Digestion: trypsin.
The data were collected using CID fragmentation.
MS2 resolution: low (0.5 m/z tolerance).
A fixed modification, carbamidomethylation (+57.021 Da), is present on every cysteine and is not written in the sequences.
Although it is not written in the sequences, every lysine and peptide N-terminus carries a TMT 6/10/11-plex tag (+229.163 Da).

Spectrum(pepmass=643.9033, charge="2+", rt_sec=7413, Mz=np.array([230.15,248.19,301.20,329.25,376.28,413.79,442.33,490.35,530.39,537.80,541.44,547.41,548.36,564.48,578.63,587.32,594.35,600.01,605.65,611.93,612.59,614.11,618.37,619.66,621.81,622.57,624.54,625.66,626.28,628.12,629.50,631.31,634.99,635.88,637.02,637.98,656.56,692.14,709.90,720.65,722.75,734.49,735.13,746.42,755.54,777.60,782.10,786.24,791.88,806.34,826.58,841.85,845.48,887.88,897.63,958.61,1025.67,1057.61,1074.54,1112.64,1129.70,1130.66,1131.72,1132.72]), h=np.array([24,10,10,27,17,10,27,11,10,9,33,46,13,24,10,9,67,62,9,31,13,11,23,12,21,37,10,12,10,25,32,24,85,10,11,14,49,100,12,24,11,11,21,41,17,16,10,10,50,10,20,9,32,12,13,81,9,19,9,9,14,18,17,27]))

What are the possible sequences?
* VLVTLAAQSR: 99%

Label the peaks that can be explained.
y7 at 746.42 | y8 at 845.48 | y9 at 958.61 | b1 at 329.25 | b2 at 442.33 | b3 at 541.44 | b5 at 755.54 | b6 at 826.58 | b7 at 897.63 | b8 at 1025.67 | b9 at 1112.64 | a1 at 301.20 | p-H2O^2+ at 634.99

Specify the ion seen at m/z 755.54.
That's b5 at m/z 755.54, in other words the first 5 residues (VLVTL), charge 1+.

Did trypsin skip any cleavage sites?
None present.

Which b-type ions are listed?
b1, b2, b3, b5, b6, b7, b8 and b9.